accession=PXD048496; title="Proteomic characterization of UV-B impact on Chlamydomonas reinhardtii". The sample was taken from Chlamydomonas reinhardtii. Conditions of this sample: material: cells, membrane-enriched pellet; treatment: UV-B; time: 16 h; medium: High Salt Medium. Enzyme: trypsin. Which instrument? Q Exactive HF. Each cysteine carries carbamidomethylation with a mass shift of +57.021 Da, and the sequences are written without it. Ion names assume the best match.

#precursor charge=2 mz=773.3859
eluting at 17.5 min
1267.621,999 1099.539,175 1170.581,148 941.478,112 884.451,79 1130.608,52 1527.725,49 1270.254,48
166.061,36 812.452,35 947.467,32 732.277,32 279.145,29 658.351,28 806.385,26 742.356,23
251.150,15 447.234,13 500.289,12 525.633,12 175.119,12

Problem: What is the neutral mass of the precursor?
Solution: Neutral mass: 1544.757 Da; formula: (m/z − 1.00728) × 2.

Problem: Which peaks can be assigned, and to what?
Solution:
  166.061 b1
  175.119 y1
  251.150 a2
  279.145 b2
  447.234 b4
  500.289 y4
  658.351 y6
  884.451 y8
  941.478 y9
  1099.539 y11
  1170.581 y12
  1267.621 y13

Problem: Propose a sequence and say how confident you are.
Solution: (+27.99)-HLPAGTGPESAPVER (good)

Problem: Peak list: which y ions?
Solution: y1, y4, y6, y8, y9, y11, y12 and y13.

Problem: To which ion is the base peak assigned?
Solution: m/z 1267.621 is due to y13, that is, the last 13 residues (PAGTGPESAPVER), charge 1+.